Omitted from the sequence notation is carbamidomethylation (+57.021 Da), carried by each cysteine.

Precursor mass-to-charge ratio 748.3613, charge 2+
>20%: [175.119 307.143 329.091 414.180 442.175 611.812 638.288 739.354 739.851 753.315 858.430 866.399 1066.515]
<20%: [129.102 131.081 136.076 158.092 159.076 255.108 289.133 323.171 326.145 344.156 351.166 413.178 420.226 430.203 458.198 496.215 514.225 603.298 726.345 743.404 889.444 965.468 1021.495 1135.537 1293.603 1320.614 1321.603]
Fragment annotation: y1 at 175.119, y5 at 638.288, y6 at 753.315, y7 at 866.399, y8 at 965.468, y9 at 1066.515, y10 2+ at 611.812, b2 at 159.076, b4 at 430.203, b7 at 743.404, b8 at 858.430, b9 at 1021.495, b10 at 1135.537, b12 at 1321.603, y1-NH3 at 158.092, y3-NH3 at 344.156, y4-NH3 at 458.198, y10-NH3 2+ at 603.298, y11-NH3 at 1320.614, b4-NH3 at 413.178, b5-NH3 at 514.225, a2 at 131.081, a12 at 1293.603, precursor-H2O 2+ at 739.354, precursor-NH3 2+ at 739.851, immonium Y at 136.076
Top candidate: SADRTVIDYNGER (0.99)
Molecular formula: C61H98N20O24; Calculated mass: 1494.7063 Da; Bonds covered: 10 of 12; Species: Homo sapiens; Precursor neutral mass: 1494.708 Da; Residues whose order the peaks leave open: S1-A2, G11-E12

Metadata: Taxon: Homo sapiens. Conditions of this sample: clinical group: histologically normal; time: fetal; material: liver; extract: basic reversed-phase peptide fractionation; method: basic reversed-phase fractionation, LTQ Orbitrap Elite; fraction: 06. Fragmentation method: HCD.